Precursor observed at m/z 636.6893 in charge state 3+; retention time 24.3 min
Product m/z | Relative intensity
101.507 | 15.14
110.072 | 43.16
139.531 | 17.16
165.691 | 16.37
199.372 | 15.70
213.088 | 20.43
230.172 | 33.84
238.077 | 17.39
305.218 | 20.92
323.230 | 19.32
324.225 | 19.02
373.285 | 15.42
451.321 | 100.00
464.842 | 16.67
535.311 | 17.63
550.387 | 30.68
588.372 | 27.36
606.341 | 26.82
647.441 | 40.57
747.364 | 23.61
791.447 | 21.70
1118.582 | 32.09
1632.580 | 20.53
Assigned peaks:
| m/z | ion |
|---|---|
| 451.321 | y1 +K[TMTpro] |
| 550.387 | y2 +V |
| 647.441 | y3 +P |
| 324.225 | y3++ |
| 535.311 | b2 +[TMTpro]-ET |
| 606.341 | b3 +A |
Putative peptide: [TMTpro]-ETAANNSGPDPVK[TMTpro]
Confidence in the match: 90%
Other contenders: none
Mods: a TMTpro tag on the N-terminus and a TMTpro tag on K13
Elemental formula: C69[13C]14H136N18[15N]4O28
Theoretical neutral mass: 1907.0246 Da
Precursor error: +11.3 ppm
Share of listed intensity explained: 38%
Bond coverage: 5 of 12
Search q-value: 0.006
Protein match: MAP7 domain-containing protein 1 (Map7d1, A2AJI0)
Position in protein: 740-752
Protein's organism: Mus musculus
Neutral mass: 1907.046 Da
Order not shown by the fragments: E1-T2, A4-D10

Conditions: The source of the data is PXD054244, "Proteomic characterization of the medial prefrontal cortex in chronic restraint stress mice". The biological source of the sample is Mus musculus. Recorded for this sample: material: medial prefrontal cortex. The proteins underwent trypsin digestion. Instrument of acquisition: Orbitrap Fusion Lumos.